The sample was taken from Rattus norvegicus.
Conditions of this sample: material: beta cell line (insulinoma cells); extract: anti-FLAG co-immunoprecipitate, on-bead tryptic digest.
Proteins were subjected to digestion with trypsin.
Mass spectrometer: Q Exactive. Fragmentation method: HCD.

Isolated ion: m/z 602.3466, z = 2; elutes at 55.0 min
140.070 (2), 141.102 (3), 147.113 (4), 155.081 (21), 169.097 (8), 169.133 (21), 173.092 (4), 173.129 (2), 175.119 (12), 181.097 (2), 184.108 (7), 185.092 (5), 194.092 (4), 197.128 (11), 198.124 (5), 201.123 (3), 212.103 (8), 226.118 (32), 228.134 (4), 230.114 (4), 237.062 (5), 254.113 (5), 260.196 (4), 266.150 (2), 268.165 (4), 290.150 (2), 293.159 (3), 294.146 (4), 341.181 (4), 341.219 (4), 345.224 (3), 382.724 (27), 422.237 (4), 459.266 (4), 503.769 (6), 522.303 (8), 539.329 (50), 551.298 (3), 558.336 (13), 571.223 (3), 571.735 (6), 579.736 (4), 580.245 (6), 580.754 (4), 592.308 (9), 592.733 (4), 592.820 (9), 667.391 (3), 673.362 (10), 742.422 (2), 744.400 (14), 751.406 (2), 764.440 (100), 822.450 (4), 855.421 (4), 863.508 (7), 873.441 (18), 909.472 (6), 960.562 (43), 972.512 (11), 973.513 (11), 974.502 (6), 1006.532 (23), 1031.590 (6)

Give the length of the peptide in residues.
It has 12 residues.

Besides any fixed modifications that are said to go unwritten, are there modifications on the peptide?
No, nothing to report.

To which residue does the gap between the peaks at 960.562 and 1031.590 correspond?
The observed gap, 71.028, agrees with the residue mass of alanine (A), 71.037.

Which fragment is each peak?
ion	m/z
y1 +R	175.12
y5	539.33
y6 +Q	667.39
y7 +P	764.44
y7^2	382.72
y8 +V	863.51
y9 +P	960.56
y10 +A	1031.59
b2 +AT	173.09
b4 +AP	341.18
y5-NH3	522.30
b2-H2O	155.08
b3-H2O	226.12
b5-H2O	422.24
b8-H2O	744.40
int(AP-CO)	141.10
int(AP)	169.10
int(PV-CO)	169.13
int(PV)	197.13
int(APV)	268.17

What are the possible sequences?
ATAPVPQPGPIR
Confidence in the match: firm, 99%

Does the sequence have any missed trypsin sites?
None present.

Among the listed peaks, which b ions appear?
b2 and b4.

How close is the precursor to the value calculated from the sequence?
That is an error of +1.2 ppm, since the calculated m/z is 602.3459.